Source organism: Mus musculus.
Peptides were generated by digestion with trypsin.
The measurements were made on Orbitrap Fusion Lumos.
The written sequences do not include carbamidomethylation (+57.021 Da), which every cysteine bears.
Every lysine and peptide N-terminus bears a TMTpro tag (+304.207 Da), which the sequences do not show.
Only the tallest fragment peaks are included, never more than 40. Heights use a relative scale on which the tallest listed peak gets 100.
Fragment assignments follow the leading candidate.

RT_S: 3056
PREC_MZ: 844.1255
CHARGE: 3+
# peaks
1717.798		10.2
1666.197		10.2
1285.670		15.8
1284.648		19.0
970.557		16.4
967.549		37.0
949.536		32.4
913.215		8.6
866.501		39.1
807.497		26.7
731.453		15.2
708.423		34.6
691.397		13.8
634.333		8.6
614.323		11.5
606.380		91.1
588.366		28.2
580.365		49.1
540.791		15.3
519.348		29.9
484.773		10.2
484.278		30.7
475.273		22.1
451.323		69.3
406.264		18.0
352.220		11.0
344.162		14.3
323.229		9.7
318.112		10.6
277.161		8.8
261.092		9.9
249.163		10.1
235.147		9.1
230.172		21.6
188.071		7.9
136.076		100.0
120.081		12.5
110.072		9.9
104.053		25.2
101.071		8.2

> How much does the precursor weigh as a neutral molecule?
2529.355 Da [(m/z − 1.00728) × 3].

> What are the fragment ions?
imm Q (101.071); imm M (104.053); imm Y (136.076); internal ME (261.092); internal MEG (318.112); b1 (406.264); y1 (451.323); b2 (519.348); y2 (580.365); b3-H2O (588.366); b3 (606.380); y3-NH3 (691.397); y3 (708.423); y4 (807.497); b5 (866.501); b6-H2O (949.536); b6 (967.549); y5 (970.557); b9 (1284.648)

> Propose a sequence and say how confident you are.
1) TISPYTMEGYLYVQEK	99%

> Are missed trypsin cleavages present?
Zero.